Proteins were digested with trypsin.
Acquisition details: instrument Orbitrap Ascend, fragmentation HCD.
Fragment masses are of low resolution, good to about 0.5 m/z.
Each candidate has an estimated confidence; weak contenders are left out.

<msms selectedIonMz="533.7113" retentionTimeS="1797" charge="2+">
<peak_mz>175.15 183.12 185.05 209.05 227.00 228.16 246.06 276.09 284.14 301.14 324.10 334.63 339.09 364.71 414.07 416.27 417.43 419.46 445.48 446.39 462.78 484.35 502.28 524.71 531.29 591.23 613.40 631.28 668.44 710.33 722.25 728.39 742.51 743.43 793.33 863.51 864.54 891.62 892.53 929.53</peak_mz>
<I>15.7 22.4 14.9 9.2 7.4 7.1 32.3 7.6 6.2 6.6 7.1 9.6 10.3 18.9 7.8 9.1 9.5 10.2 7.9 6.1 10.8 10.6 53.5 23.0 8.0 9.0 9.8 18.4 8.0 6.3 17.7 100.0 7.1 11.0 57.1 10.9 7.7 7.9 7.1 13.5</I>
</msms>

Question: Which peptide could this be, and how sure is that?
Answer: C[Carbamidomethyl]IAMC[Carbamidomethyl]MDR[Label:13C(6)15N(4)]
Assignment confidence: 99%
Other candidates: none

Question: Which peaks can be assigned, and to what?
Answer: 185.05 (y1); 246.06 (a2); 414.07 (y3-NH3); 524.71 (prec-H2O(2+)); 591.23 (y4); 722.25 (y5); 793.33 (y6)

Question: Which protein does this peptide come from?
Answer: Mitochondrial import inner membrane translocase subunit Tim13 (TIMM13, Q9Y5L4), residues 65 to 72.